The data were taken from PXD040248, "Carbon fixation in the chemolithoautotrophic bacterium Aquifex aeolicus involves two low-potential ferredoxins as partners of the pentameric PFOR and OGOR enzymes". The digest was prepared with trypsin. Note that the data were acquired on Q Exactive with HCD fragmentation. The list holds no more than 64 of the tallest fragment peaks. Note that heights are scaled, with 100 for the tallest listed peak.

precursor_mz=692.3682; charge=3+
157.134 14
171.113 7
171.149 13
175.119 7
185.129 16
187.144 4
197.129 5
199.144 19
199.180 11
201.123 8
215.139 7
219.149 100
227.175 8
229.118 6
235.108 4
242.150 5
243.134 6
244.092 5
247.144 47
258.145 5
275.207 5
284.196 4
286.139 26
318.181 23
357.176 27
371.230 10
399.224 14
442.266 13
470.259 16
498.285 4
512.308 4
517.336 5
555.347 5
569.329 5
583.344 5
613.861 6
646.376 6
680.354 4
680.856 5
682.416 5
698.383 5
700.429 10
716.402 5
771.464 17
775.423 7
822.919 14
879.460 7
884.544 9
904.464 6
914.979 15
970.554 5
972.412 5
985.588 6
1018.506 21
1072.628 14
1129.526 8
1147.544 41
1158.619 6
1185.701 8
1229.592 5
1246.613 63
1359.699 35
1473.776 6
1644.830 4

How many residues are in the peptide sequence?
The peptide has 18 residues.

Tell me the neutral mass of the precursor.
2074.083 Da, found by subtracting 1.00728 from the m/z and multiplying the difference by 3.

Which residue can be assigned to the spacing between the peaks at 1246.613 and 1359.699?
The gap equals 113.086 and corresponds to leucine or isoleucine (L/I), which has a residue mass of 113.084.

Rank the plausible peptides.
1. FVALGDIIVENEEEELKK | 0.99

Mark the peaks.
AL-CO internal = 157.13 | VA internal = 171.11 | AL internal = 185.13 | II-CO internal = 199.18 | DI-CO internal = 201.12 | EL-CO internal = 215.14 | a2 = 219.15 | II internal = 227.18 | DI internal = 229.12 | ALG internal = 242.15 | EL internal = 243.13 | EN internal = 244.09 | b2 = 247.14 | y2 = 275.21 | VAL internal = 284.20 | LGD internal = 286.14 | b3 = 318.18 | ALGD internal = 357.18 | ELK internal = 371.23 | LGDI internal = 399.22 | y4 = 517.34 | y5 = 646.38 | y11(2+) = 680.35 | y11(2+) iso1 = 680.86 | b7-H2O = 698.38 | b7 = 716.40 | y6 = 775.42 | y14(2+) = 822.92 | y15(2+) = 879.46 | y7 = 904.46 | y16(2+) = 914.98 | y8 = 1018.51 | y9-H2O = 1129.53 | y9 = 1147.54 | y10-NH3 = 1229.59 | y10 = 1246.61 | y11 = 1359.70 | y14 = 1644.83